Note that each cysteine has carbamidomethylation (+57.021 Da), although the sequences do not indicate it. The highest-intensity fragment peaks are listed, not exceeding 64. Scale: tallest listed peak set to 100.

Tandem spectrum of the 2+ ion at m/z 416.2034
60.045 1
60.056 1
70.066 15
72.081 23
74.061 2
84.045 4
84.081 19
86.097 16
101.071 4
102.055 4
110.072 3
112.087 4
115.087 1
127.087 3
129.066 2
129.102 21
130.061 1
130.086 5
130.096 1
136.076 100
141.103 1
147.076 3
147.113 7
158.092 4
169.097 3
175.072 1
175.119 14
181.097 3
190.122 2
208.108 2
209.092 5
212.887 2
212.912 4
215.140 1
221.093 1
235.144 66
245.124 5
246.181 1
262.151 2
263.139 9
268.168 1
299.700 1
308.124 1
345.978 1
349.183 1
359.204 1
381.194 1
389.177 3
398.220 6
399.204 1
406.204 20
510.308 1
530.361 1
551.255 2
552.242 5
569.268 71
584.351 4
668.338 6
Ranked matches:
#1 YVYGSSR (confidence 99%)
Monoisotopic mass: 830.3923 Da
Error: -0.0 ppm
Explained intensity: 68%
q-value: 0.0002
Source protein: C1q domain-containing protein (DPMN_013942, A0A9D4S304)
Protein positions: 206-212
Taxon: Dreissena polymorpha
Residues whose order the peaks leave open: none
Assignments:
175.119  y1+
262.151  y2+
349.183  y3+
406.204  y4+
569.268  y5+
668.338  y6+
263.139  b2+
158.092  y1-NH3+
389.177  y4-NH3+
551.255  y5-H2O+
552.242  b5-H2O+
235.144  a2+
147.076  SS-CO internal
175.072  SS internal
221.093  YG internal
308.124  YGS internal
60.045  immonium S
72.081  immonium V
112.087  immonium R-NH3
136.076  immonium Y

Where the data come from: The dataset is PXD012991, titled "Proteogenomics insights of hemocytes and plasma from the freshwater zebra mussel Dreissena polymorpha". Sample origin: Dreissena polymorpha. Protease for the digest: trypsin. Acquisition was done on Q Exactive.